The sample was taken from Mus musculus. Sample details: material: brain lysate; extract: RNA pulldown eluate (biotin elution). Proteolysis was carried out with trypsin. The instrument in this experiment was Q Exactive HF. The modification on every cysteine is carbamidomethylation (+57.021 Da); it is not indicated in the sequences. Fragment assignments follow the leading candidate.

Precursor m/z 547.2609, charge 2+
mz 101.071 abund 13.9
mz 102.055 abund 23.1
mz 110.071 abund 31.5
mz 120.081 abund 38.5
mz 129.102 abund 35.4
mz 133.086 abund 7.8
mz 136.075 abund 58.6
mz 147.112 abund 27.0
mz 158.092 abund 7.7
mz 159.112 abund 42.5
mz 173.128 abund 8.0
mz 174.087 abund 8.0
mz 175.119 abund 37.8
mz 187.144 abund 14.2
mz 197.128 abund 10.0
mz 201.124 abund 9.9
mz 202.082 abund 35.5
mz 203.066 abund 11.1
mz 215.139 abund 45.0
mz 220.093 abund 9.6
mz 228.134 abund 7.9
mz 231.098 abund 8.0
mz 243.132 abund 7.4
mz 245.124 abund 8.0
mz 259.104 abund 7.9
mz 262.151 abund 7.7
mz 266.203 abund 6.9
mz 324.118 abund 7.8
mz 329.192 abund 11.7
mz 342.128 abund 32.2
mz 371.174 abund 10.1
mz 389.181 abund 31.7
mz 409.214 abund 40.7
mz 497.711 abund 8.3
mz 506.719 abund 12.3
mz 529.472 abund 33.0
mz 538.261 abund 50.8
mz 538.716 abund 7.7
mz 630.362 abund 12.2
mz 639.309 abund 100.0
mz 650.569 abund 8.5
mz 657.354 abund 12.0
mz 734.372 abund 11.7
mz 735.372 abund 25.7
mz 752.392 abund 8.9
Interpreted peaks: y1 +R = 175.12 | y2 +S = 262.15 | y3 +F = 409.21 | y4 +E = 538.26 | y5 +T = 639.31 | y6 +L = 752.39 | b3 +[Gln->pyro-Glu]-QET = 342.13 | y1-17 = 158.09 | y2-17 = 245.12 | y6-17 = 735.37 | b3-18 = 324.12 | imm. Q = 101.07 | imm. E = 102.06 | imm. F = 120.08
Candidate sequences:
  [Gln->pyro-Glu]-QETLTEFSR	99%
Mods: cyclisation to pyroglutamate on the N-terminus | Formula: C47H72N12O18 | Monoisotopic mass: 1092.5088 Da | Precursor error: -1.4 ppm | Share of listed intensity explained: 42% | Cleavages seen: 6 of 8 | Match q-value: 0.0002 | Residues the ladder does not order: Q1-T3